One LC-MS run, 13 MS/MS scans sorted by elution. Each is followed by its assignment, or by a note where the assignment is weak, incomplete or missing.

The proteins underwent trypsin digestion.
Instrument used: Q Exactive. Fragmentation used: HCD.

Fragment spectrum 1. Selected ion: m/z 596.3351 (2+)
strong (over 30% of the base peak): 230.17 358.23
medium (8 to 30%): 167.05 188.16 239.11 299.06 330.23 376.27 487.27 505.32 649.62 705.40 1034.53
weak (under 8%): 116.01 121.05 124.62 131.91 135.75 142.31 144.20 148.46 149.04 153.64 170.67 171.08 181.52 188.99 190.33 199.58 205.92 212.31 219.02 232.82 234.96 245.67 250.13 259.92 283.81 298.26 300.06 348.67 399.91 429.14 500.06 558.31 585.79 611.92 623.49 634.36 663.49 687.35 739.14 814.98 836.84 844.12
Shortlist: {"(+229.16)-DAAAEEK(+229.16)": "long shot"}
Marked peaks: y1 at 376.27, y2 at 505.32, y3 at 634.36, y4 at 705.40, b3 at 487.27, b4 at 558.31, b5 at 687.35, tag ion at 230.17

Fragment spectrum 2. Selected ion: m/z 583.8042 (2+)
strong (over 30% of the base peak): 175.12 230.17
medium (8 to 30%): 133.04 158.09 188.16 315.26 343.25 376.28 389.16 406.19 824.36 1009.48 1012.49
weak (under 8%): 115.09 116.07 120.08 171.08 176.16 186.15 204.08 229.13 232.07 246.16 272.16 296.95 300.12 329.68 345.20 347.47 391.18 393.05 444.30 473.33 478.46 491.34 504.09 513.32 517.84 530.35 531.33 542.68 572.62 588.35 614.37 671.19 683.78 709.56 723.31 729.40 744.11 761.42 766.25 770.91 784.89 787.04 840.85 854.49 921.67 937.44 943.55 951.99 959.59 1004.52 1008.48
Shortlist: {"(+229.16)-ITSTEC(+57.02)AR": "very likely"}
Chemical formula: C44[13C]4H84N13[15N]O17S
Marked peaks: y1 at 175.12, y2 at 246.16, y3 at 406.19, y6 at 723.31, y7 at 824.36, b1 at 343.25, b2 at 444.30, b3 at 531.33, b5 at 761.42, y1-NH3 at 158.09, y2-NH3 at 229.13, y3-NH3 at 389.16, b3-H2O at 513.32, b4-H2O at 614.37, a1 at 315.26, C(cam) immonium at 133.04, tag ion at 230.17

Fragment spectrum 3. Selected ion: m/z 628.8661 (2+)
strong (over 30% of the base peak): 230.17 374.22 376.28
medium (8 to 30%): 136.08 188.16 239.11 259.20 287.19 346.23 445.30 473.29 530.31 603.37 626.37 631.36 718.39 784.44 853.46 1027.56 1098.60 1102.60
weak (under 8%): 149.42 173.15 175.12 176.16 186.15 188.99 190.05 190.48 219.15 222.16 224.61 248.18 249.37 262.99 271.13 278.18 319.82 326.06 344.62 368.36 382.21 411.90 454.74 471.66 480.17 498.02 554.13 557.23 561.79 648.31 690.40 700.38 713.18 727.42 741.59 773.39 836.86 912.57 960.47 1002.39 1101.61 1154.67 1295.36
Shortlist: {"(+229.16)-GSVGTSYK(+229.16)": "very likely"}
Chemical formula: C50[13C]8H95N11[15N]2O17
Marked peaks: y1 at 376.28, y3 at 626.37, y4 at 727.42, y5 at 784.44, b1 at 287.19, b2 at 374.22, b3 at 473.29, b4 at 530.31, b5 at 631.36, b6 at 718.39, b6-H2O at 700.38, a1 at 259.20, a2 at 346.23, a3 at 445.30, a5 at 603.37, a6 at 690.40, Y immonium at 136.08, tag ion at 230.17

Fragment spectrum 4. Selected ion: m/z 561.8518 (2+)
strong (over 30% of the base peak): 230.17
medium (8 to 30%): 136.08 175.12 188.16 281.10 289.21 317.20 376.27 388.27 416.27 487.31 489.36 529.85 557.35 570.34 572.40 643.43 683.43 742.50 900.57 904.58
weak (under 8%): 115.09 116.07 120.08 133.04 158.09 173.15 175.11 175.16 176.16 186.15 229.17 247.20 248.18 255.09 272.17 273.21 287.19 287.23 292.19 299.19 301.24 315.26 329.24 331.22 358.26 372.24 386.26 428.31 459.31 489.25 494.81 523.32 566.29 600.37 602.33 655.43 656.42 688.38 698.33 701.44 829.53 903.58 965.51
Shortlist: not identified

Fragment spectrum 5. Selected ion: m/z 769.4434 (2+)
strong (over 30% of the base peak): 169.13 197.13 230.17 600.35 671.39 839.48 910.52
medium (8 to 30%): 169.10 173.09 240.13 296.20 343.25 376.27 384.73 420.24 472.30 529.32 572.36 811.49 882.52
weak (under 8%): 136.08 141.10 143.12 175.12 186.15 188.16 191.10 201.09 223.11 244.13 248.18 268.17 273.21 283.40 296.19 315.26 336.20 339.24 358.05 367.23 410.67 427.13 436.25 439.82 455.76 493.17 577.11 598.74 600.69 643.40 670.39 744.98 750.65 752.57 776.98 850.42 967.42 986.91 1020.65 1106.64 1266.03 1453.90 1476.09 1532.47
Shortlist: {"(+229.16)-IEGAAPAAPVVAATA": "near certain"}
Chemical formula: C66[13C]4H117N16[15N]O21
Marked peaks: y2 at 191.10, b1 at 343.25, b2 at 472.30, b3 at 529.32, b4 at 600.35, b5 at 671.39, b7 at 839.48, b8 at 910.52, b10 at 1106.64, y2-H2O at 173.09, y3-H2O at 244.13, a1 at 315.26, a4 at 572.36, a5 at 643.40, a7 at 811.49, a8 at 882.52, internal-AP-CO at 141.10, internal-AP at 169.10, internal-PV-CO at 169.13, internal-PV at 197.13, internal-AAP at 240.13, internal-APV at 268.17, internal-PVV at 296.20, internal-APVV at 367.23, internal-PAAPV at 436.25, tag ion at 230.17

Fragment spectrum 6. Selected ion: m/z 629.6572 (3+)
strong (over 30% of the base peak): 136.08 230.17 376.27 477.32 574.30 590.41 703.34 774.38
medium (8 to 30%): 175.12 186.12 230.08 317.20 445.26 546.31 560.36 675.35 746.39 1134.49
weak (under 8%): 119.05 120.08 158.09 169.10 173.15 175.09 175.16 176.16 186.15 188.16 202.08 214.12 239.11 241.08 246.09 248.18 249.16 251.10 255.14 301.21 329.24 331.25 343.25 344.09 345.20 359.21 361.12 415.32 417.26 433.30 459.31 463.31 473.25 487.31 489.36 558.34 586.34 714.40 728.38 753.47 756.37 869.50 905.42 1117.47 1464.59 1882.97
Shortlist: unknown

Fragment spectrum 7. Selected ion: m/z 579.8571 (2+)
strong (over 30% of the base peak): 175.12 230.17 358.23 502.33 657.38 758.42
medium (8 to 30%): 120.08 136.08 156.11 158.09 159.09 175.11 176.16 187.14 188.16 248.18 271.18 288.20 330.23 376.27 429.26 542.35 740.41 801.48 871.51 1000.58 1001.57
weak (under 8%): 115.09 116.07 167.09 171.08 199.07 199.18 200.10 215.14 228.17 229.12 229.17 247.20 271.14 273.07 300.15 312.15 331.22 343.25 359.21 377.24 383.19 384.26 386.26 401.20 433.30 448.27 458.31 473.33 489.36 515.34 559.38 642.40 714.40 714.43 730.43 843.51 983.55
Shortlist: {"(+229.16)-QALDTLIR": "very likely"}
Chemical formula: C48[13C]4H92N13[15N]O15
Marked peaks: y1 at 175.12, y2 at 288.20, y4 at 502.33, y7 at 801.48, b1 at 358.23, b2 at 429.26, b3 at 542.35, b4 at 657.38, b5 at 758.42, b6 at 871.51, y1-NH3 at 158.09, y2-NH3 at 271.18, y3-NH3 at 384.26, b5-H2O at 740.41, a1 at 330.23, a5 at 730.43, a6 at 843.51, internal-TL-CO at 187.14, internal-TL at 215.14, internal-LD at 229.12, internal-ALD at 300.15, internal-ALDT at 401.20, tag ion at 230.17

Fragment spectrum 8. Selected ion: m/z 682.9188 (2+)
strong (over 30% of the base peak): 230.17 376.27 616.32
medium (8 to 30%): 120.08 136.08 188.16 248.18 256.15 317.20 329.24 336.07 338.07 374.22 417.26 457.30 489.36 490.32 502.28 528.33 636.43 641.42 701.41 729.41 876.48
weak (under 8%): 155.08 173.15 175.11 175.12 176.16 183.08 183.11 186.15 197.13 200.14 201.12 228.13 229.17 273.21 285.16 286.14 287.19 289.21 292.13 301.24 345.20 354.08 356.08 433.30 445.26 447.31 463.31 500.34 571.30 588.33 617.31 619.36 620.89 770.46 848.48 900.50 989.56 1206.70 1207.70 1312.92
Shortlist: {"(+229.16)-SGAGNIFIK(+229.16)": "very likely"}
Chemical formula: C57[13C]8H107N13[15N]2O16
Marked peaks: y1 at 376.27, y2 at 489.36, y3 at 636.43, b1 at 317.20, b2 at 374.22, b3 at 445.26, b4 at 502.28, b5 at 616.32, b6 at 729.41, b7 at 876.48, b8 at 989.56, a1 at 289.21, a3 at 417.26, a5 at 588.33, a6 at 701.41, a7 at 848.48, internal-NI-CO at 200.14, internal-NI at 228.13, internal-GNI at 285.16, F immonium at 120.08, tag ion at 230.17

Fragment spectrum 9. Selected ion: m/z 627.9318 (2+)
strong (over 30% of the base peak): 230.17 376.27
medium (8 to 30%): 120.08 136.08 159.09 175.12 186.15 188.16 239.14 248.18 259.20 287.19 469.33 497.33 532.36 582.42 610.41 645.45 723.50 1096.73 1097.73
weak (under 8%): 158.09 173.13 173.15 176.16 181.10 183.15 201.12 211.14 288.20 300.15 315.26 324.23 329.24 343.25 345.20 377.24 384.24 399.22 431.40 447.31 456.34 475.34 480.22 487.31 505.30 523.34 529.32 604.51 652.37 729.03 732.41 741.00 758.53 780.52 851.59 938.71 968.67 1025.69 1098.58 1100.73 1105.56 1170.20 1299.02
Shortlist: {"(+229.16)-GPLLLGVK(+229.16)": "very likely"}
Chemical formula: C54[13C]8H109N11[15N]2O13
Marked peaks: y1 at 376.27, y2 at 475.34, y3 at 532.36, y4 at 645.45, y5 at 758.53, y7 at 968.67, b1 at 287.19, b2 at 384.24, b3 at 497.33, b4 at 610.41, b5 at 723.50, b6 at 780.52, a1 at 259.20, a3 at 469.33, a4 at 582.42, internal-PL-CO at 183.15, internal-PL at 211.14, internal-PLL at 324.23, tag ion at 230.17

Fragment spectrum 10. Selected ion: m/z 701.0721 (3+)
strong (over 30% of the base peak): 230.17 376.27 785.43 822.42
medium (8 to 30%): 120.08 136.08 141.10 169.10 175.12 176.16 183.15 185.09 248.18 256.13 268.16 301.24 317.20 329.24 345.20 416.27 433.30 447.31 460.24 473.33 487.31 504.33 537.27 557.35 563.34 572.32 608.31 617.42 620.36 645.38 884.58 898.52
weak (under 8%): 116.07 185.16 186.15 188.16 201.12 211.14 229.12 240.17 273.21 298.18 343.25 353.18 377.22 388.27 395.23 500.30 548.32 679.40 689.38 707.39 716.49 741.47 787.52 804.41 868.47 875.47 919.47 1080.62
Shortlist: {"(+229.16)-VGNLGDIISVTGTPDGK(+229.16)": "likely"}
Marked peaks: y1 at 376.27, y2 at 433.30, y3 at 548.32, y4 at 645.38, b1 at 329.24, b3 at 500.30, b6 at 785.43, b7 at 898.52, y2-NH3 at 416.27, y12-H2O^2 at 707.39, b9-H2O at 1080.62, a1 at 301.24, internal-GTP at 256.13, tag ion at 230.17

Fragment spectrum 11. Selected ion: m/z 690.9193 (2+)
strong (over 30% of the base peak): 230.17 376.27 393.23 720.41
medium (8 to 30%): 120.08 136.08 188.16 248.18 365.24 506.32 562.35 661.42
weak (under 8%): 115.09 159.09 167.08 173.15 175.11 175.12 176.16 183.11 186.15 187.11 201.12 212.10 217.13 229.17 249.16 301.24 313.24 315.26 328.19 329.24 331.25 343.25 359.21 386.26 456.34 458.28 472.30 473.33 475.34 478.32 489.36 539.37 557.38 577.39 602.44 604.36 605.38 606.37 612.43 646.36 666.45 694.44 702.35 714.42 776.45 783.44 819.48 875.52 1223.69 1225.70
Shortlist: {"(+229.16)-YIVDVWK(+229.16)": "very likely"}
Chemical formula: C62[13C]8H107N11[15N]2O15
Marked peaks: y1 at 376.27, y2 at 562.35, y3 at 661.42, y4 at 776.45, y5 at 875.52, b1 at 393.23, b2 at 506.32, b3 at 605.38, b4 at 720.41, b5 at 819.48, a1 at 365.24, a2 at 478.32, a3 at 577.39, internal-IVD at 328.19, Y immonium at 136.08, W immonium at 159.09, tag ion at 230.17

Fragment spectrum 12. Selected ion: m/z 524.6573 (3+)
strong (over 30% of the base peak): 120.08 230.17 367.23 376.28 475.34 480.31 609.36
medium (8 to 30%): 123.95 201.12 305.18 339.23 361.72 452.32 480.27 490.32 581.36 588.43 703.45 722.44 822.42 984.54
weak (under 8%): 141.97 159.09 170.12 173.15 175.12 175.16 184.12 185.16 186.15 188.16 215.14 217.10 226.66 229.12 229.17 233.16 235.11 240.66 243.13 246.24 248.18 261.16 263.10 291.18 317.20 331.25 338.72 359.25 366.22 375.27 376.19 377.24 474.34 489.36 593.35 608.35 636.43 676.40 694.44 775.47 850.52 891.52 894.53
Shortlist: {"(+229.16)-LEHLDFVIK(+229.16)": "toss-up", "(+229.16)-LHELDFVIK(+229.16)": "long shot"}
Marked peaks (top candidate): y1 at 376.28, y2 at 489.36, y3 at 588.43, y5 at 850.52, b3 at 609.36, b3^2 at 305.18, b4 at 722.44, b4^2 at 361.72, b6 at 984.54, y1-NH3 at 359.25, a3 at 581.36, a4 at 694.44, internal-LDF at 376.19, F immonium at 120.08, tag ion at 230.17

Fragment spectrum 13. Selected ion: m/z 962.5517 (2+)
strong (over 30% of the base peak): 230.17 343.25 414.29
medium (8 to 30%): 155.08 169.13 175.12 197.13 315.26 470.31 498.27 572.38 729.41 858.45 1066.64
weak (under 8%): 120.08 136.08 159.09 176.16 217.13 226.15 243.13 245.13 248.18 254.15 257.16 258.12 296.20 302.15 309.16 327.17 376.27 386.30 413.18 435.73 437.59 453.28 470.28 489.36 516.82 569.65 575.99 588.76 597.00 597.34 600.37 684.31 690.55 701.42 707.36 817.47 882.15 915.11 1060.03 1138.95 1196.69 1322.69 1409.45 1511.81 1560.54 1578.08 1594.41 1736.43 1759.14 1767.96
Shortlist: no confident match